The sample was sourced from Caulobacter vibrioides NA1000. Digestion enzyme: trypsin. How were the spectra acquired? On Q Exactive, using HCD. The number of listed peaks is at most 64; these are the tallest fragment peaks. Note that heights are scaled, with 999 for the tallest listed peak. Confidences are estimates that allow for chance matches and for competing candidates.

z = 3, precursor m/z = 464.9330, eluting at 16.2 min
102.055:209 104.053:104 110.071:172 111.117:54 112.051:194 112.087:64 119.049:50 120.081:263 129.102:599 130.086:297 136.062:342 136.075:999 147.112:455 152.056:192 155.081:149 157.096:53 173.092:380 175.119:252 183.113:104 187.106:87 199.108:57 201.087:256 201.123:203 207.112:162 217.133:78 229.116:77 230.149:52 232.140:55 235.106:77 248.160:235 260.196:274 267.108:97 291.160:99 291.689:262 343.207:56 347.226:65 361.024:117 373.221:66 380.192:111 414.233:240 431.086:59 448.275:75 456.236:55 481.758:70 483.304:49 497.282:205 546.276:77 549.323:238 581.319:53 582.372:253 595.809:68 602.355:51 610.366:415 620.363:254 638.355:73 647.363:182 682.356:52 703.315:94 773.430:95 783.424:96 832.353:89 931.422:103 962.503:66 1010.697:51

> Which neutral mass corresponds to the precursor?
1391.777 Da, the result of (m/z minus 1.00728) times 3.

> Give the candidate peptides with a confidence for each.
VSRPGIYATTVTK
Assignment confidence: confident, 99%

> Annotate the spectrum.
immonium R-NH3	112.09
y1-H2O	129.10
y1-NH3	130.09
immonium Y	136.08
y1	147.11
b2	187.11
y2-H2O	230.15
y2	248.16
b3	343.21
y3	347.23
y4	448.28
b5	497.28
y5	549.32
a6	582.37
y6-H2O	602.36
b6	610.37
y6	620.36
y12-H2O++	638.36
y12++	647.36
b7	773.43
y7	783.42

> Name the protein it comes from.
AMP nucleosidase (amn, A0A0H3C461), residues 74 to 86.

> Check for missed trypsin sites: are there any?
No, none.